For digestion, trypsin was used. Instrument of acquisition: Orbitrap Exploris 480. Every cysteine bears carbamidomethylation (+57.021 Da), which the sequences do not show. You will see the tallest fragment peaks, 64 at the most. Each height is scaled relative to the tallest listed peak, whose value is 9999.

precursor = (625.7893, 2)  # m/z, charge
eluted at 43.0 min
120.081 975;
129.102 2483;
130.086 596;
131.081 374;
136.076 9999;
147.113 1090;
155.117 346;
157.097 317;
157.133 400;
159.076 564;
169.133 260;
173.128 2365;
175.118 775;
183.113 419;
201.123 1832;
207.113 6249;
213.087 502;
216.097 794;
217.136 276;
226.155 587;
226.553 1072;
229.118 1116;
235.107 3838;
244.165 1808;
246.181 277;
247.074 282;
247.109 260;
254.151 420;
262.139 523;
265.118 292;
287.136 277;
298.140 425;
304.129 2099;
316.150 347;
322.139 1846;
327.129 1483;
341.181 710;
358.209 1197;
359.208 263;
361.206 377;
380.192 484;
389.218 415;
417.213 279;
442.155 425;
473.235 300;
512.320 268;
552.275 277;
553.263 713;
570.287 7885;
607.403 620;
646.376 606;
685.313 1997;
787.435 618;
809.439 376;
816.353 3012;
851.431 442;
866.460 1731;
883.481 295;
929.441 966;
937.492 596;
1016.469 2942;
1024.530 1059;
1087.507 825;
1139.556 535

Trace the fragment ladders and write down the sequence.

A neutral mass of 1249.564 Da follows from the precursor at m/z 625.7893 with charge 2+.

y-ion ladder, read starting at the C-terminus, from H2O plus a proton (19.018):
y1 147.113: +128.095 = K
y2 244.165: +97.052 = P
y3 358.209: +114.044 = N
y4 473.235: +115.026 = D
y5 570.287: +97.052 = P
y6 685.313: +115.026 = D
y7 816.353: +131.040 = M
y8 929.441: +113.088 = L/I
y9 1016.469: +87.028 = S
y10 1087.507: +71.038 = A
Step from the last y ion to MH+: 163.06 = Y

The b series is read from the N-terminus and starts from a proton (1.007):
b2 235.107: +234.100 = a gap that could be A + Y, or F + S, or H + P
b3 322.139: +87.032 = S

The peptide YASLMDPDNPK is the match, with a theoretical mass of 1249.565 Da. Caveat: nothing in these steps tells L from I.

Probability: 99%
Fragment ions: y1-H2O = 129.102, y1-NH3 = 130.086, internal AS-CO = 131.081, immonium Y = 136.076, y1 = 147.113, internal AS = 159.076, internal SL-CO = 173.128, internal SL-H2O = 183.113, internal SL = 201.123, a2 = 207.113, internal DP = 213.087, y2-H2O = 226.155, b2 = 235.107, y2 = 244.165, internal MD = 247.074, b3-H2O = 304.129, b3 = 322.139, internal PDN = 327.129, y3-NH3 = 341.181, y3 = 358.209, b4-H2O = 417.213, internal DPDN = 442.155, y4 = 473.235, y5-H2O = 552.275, y5-NH3 = 553.263, y5 = 570.287, y6 = 685.313, y7 = 816.353, y8 = 929.441, y9 = 1016.469, y10 = 1087.507